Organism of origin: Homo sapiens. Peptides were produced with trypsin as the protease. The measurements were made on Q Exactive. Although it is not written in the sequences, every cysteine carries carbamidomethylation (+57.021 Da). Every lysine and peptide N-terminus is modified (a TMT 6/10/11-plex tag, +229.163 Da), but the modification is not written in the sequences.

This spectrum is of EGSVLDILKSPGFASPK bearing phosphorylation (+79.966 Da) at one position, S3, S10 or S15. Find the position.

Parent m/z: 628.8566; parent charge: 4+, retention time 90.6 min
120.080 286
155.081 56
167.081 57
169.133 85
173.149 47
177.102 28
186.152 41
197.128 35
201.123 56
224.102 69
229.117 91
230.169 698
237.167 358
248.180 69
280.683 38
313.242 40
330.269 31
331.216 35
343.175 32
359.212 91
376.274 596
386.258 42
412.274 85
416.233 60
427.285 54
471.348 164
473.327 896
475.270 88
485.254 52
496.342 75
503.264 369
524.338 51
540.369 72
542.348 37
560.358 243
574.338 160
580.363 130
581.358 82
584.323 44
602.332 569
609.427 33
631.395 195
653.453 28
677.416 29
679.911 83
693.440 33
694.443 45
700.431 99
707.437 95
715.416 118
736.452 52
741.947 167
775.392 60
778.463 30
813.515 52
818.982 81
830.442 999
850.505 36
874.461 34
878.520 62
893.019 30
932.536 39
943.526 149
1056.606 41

The modified site is S10, giving EGSVLDILKS(ph)PGFASPK. For y3+ at 560.358, y4+ at 631.395 and y7+ at 932.536, S10 gives a match and placement on S15 gives none. The evidence from b3+ at 503.264, b4+ at 602.332 and b6+ at 830.442 fits S10 and not S3.

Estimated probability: 0.99
Marked peaks: 120.080 is immonium F, 155.081 is PG internal, 201.123 is LD-CO internal, 229.117 is LD internal, 230.169 is whole tag, 237.167 is y2++, 280.683 is y3++, 331.216 is a1+, 359.212 is b1+, 376.274 is y1+, 416.233 is b2+, 471.348 is LK internal, 473.327 is y2+, 475.270 is a3+, 485.254 is b3-H2O+, 503.264 is b3+, 542.348 is y3-H2O+, 560.358 is y3+, 574.338 is a4+, 584.323 is b4-H2O+, 602.332 is b4+, 631.395 is y4+, 679.911 is y9-H3PO4++, 707.437 is b9++, 715.416 is b5+, 736.452 is y10-H3PO4++, 741.947 is b10-H3PO4++, 778.463 is y5+, 818.982 is b12-H3PO4++, 830.442 is b6+, 850.505 is y12-H3PO4++, 932.536 is y7+, 943.526 is b7+, 1056.606 is b8+